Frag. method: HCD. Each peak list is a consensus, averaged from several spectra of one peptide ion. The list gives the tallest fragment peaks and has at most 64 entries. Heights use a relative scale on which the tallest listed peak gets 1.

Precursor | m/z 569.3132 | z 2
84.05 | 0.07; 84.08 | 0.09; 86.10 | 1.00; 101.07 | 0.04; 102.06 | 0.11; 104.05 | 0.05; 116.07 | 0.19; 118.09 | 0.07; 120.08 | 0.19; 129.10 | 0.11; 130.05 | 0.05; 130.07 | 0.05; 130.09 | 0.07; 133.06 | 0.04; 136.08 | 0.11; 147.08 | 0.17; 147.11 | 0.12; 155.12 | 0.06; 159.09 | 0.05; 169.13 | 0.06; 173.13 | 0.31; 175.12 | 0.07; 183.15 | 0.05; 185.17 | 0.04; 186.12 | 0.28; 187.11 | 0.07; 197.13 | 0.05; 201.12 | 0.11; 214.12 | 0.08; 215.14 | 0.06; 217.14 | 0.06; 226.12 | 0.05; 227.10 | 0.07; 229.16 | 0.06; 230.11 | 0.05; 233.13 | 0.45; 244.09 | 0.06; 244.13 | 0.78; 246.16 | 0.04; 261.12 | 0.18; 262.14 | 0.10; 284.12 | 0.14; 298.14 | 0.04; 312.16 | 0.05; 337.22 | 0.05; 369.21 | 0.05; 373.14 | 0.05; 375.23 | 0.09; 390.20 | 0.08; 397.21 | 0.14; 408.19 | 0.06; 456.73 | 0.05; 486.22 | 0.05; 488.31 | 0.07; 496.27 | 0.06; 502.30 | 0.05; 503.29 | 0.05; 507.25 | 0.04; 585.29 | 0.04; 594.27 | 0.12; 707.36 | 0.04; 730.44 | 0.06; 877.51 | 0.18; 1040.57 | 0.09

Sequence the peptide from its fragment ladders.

Precursor neutral mass is 1136.612 Da (m/z 569.3132, charge state 2+).

y series (read from the C-terminus; start 19.018, water plus a proton):
y1 147.11: +128.09 = K
y2 262.14: +115.03 = D
y3 375.23: +113.09 = L/I
y4 488.31: +113.08 = L/I
y6 730.44: +242.13 = a gap that could be E + L/I, or K + N
y7 877.51: +147.07 = F
y8 1040.57: +163.06 = Y
Gap between the last y ion and the whole peptide (MH+): 97.05 = P

b ions, from the N-terminus, starting at a proton (1.007):
b2 261.12: +260.11 = a gap that could be L/I + M(+15.99), or P + Y
b3 408.19: +147.07 = F

These steps get as far as PYF<gap 242.13>LLDK, leaving the gaps open. L stands for leucine or isoleucine, which have the same mass.

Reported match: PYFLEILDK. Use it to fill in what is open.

LE weighs 242.127, for the gap of 242.13.
Calculated mass 1136.612 Da; observed 1136.612 Da.

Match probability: 0.99
Annotation:
147.11 → y1
262.14 → y2
375.23 → y3
488.31 → y4
730.44 → y6
877.51 → y7
1040.57 → y8
261.12 → b2
408.19 → b3
129.10 → y1-H2O
130.09 → y1-NH3
244.13 → y2-H2O
233.13 → a2
390.20 → int(FLE)
503.29 → int(FLEI)
84.05 → immonium E-H2O
84.08 → immonium K-NH3
86.10 → immonium L/I
102.06 → immonium E
120.08 → immonium F
136.08 → immonium Y